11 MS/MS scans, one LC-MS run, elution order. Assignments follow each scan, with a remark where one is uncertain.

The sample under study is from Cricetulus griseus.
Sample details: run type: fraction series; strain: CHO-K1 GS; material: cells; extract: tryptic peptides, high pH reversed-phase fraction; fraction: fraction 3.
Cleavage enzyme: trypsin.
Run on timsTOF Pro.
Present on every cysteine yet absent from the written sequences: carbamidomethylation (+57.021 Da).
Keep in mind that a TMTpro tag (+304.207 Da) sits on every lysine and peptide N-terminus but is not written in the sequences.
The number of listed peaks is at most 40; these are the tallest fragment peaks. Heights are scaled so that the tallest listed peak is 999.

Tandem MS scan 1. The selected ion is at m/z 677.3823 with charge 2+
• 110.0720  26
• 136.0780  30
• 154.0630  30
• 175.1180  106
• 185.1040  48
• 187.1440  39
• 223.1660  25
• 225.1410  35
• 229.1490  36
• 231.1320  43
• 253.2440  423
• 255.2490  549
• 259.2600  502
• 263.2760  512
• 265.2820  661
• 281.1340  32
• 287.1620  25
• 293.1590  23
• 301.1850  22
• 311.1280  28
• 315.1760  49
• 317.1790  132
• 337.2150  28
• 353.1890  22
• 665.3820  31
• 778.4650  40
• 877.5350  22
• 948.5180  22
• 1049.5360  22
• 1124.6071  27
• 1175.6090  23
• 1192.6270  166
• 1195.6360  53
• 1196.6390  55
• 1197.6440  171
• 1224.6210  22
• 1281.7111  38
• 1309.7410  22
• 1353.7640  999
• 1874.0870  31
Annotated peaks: 175.1180 is y1; 948.5180 is y8; 877.5350 is b5; 1353.7640 is parent
Sequences that fit: {"TALRMSQSR": "low"}

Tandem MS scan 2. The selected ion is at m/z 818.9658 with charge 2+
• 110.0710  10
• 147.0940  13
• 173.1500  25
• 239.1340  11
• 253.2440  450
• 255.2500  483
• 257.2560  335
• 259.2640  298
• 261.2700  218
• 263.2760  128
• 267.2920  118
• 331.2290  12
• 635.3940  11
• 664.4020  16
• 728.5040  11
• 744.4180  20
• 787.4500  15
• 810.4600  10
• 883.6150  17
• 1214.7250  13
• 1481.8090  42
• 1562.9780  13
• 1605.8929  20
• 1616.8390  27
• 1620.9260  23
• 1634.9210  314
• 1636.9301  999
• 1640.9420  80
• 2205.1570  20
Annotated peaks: none made
Sequences that fit: none found

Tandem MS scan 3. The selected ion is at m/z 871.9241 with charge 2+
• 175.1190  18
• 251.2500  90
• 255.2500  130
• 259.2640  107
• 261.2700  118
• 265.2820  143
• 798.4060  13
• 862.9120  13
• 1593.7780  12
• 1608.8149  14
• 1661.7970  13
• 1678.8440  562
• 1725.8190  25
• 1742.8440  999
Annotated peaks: 175.1190 is y1; 862.9120 is parent-H2O^2; 1742.8440 is parent
Sequences that fit: {"LCGDTTLNNM(+15.99)QR": "low"}

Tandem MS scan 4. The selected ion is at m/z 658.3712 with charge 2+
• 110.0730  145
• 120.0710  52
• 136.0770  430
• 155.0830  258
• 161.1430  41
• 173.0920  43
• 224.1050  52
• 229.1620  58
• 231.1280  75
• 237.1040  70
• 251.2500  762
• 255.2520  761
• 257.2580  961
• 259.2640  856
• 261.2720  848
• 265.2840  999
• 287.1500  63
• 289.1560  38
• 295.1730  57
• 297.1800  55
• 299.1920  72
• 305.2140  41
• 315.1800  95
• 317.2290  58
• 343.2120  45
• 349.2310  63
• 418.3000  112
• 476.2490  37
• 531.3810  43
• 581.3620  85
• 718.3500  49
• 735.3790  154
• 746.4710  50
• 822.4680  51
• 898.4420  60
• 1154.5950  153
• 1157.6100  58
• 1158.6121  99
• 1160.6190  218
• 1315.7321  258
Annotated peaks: 735.3790 is y7; 898.4420 is y8; 418.3000 is b1; 581.3620 is b2; 822.4680 is b5; 718.3500 is y7-NH3; 1315.7321 is parent; 136.0770 is imm(Y); 305.2140 is intact tag
Sequences that fit: {"LYPGSVYGR": "low"}

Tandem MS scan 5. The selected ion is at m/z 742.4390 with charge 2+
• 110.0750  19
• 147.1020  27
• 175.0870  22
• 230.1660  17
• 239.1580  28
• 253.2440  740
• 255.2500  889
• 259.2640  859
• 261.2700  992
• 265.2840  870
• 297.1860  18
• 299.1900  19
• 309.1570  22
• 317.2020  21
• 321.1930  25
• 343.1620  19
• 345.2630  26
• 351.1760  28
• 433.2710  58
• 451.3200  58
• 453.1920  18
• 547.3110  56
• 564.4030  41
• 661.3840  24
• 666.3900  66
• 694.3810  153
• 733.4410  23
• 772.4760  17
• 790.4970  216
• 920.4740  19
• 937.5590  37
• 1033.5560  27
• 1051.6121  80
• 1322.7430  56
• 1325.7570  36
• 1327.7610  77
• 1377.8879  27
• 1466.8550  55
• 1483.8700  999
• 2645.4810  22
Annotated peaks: 451.3200 is y1; 564.4030 is y2; 790.4970 is y4; 937.5590 is y5; 1051.6121 is y6; 433.2710 is b1; 547.3110 is b2; 694.3810 is b3; 920.4740 is b5; 1033.5560 is b6; 772.4760 is y4-H2O; 666.3900 is a3; 733.4410 is parent-H2O^2; 1483.8700 is parent
Sequences that fit: {"QNFPELK": "high"}

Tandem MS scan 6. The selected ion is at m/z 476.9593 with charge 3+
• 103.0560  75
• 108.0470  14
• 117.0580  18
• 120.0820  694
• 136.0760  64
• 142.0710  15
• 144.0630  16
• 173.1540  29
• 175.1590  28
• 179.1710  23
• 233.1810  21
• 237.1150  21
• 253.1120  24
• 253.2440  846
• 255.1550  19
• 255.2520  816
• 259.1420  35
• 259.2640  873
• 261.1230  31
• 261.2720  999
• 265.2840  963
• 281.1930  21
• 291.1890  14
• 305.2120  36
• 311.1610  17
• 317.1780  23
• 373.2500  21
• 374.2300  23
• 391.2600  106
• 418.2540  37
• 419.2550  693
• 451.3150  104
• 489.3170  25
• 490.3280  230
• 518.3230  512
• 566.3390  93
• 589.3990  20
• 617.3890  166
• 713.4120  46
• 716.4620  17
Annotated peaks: 451.3150 is y1; 566.3390 is y2; 713.4120 is y3; 419.2550 is b1; 518.3230 is b2; 617.3890 is b3; 716.4620 is b4; 391.2600 is a1; 490.3280 is a2; 589.3990 is a3; 120.0820 is imm(F); 305.2120 is intact tag
Sequences that fit: {"NVVVFDK": "very high"}

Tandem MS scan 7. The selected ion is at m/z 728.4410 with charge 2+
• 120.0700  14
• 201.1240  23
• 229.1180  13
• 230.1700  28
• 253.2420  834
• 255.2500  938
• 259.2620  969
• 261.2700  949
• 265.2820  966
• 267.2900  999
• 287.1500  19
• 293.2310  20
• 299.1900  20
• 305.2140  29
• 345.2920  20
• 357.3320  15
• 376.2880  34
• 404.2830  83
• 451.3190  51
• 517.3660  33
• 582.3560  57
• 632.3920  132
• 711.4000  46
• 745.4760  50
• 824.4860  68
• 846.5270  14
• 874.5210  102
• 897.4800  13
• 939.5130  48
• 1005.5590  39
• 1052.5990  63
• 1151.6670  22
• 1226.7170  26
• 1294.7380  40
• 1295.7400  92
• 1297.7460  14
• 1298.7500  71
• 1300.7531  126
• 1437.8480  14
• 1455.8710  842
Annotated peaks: 451.3190 is y1; 582.3560 is y2; 711.4000 is y3; 824.4860 is y4; 939.5130 is y5; 1052.5990 is y6; 404.2830 is b1; 517.3660 is b2; 632.3920 is b3; 745.4760 is b4; 874.5210 is b5; 1005.5590 is b6; 376.2880 is a1; 846.5270 is a5; 1455.8710 is parent; 305.2140 is intact tag
Sequences that fit: {"VLDLEMK": "high"}

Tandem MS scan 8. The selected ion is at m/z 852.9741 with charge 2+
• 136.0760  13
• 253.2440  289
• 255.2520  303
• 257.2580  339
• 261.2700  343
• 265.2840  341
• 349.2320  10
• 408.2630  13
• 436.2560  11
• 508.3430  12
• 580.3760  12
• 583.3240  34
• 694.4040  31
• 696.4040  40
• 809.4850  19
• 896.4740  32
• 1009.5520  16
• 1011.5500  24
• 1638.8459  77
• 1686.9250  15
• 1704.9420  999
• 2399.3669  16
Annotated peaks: 508.3430 is y2; 694.4040 is y4; 896.4740 is y6; 1009.5520 is y7; 436.2560 is b1; 583.3240 is b2; 696.4040 is b3; 809.4850 is b4; 1011.5500 is b6; 408.2630 is a1; 1704.9420 is parent
Sequences that fit: {"MFILSDGEGK": "high"}

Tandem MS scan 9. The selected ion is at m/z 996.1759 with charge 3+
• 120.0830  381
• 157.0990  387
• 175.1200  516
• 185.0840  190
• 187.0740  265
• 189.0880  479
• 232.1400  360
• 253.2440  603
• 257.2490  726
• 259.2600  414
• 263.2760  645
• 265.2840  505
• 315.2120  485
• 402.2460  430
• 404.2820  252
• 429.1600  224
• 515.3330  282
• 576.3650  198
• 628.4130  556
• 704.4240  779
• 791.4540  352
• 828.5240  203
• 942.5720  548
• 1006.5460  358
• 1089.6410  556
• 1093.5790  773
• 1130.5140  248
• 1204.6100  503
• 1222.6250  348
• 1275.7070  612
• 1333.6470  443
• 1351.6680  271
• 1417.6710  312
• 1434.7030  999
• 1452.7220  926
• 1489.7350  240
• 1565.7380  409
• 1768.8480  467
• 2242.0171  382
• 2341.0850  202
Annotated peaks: 175.1200 is y1; 232.1400 is y2; 402.2460 is y4; 515.3330 is y5; 628.4130 is y6; 828.5240 is y8; 942.5720 is y9; 1089.6410 is y10; 1275.7070 is y12; 404.2820 is b1; 576.3650 is b3; 704.4240 is b4; 791.4540 is b5; 1006.5460 is b7; 1093.5790 is b8; 1222.6250 is b9; 1351.6680 is b10; 1452.7220 is b11; 1768.8480 is b14; 1204.6100 is b9-H2O; 1333.6470 is b10-H2O; 1434.7030 is b11-H2O; 1565.7380 is b12-H2O; 2242.0171 is b18-H2O; 2341.0850 is b19-H2O; 189.0880 is int. ST; 120.0830 is imm(F)
Sequences that fit: {"VTAQSTNSEETMQGEFNTVLLAVGR": "very high"}

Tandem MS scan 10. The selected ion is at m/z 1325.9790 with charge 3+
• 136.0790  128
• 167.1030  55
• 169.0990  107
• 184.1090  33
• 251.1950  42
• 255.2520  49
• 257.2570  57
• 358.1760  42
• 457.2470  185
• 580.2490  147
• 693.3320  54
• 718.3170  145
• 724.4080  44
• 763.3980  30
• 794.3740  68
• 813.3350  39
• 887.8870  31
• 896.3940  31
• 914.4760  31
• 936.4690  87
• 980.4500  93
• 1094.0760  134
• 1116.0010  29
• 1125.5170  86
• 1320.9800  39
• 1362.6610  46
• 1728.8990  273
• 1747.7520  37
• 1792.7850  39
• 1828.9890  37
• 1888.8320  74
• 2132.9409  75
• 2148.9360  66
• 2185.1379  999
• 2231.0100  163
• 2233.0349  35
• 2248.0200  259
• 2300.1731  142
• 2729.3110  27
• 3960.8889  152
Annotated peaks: 580.2490 is y5; 693.3320 is y6; 794.3740 is y7; 936.4690 is y9; 1362.6610 is y14; 1728.8990 is y18; 914.4760 is y19^2; 2185.1379 is y22; 763.3980 is b4; 980.4500 is b6; 1888.8320 is b14; 2148.9360 is b16; 2248.0200 is b17; 2231.0100 is b17-NH3; 358.1760 is int. PPY
Sequences that fit: {"GSQWGCPDNELENPPYVPAVVGGALQAATICASSR": "high"}

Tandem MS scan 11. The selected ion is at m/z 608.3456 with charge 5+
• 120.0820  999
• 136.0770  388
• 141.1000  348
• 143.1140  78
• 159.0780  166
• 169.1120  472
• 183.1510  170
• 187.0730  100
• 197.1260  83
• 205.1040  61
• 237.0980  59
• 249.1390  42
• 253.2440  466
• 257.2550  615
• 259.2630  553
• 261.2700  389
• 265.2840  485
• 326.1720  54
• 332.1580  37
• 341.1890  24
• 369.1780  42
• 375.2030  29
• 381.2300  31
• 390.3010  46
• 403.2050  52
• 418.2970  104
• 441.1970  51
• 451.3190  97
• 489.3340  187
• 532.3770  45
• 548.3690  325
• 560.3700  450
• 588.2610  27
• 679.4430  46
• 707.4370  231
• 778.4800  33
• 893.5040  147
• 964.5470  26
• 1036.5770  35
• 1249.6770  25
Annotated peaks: 451.3190 is y1; 548.3690 is y2; 418.2970 is b1; 489.3340 is b2; 560.3700 is b3; 707.4370 is b4; 778.4800 is b5; 893.5040 is b6; 964.5470 is b7; 1249.6770 is b10; 390.3010 is a1; 532.3770 is a3; 679.4430 is a4; 197.1260 is int. PV; 326.1720 is int. DPI; 332.1580 is int. PAY; 441.1970 is int. DPID; 120.0820 is imm(F); 136.0770 is imm(Y)
Sequences that fit: {"IAAFADAAVDPIDFPVAPAYAVPK": "high"}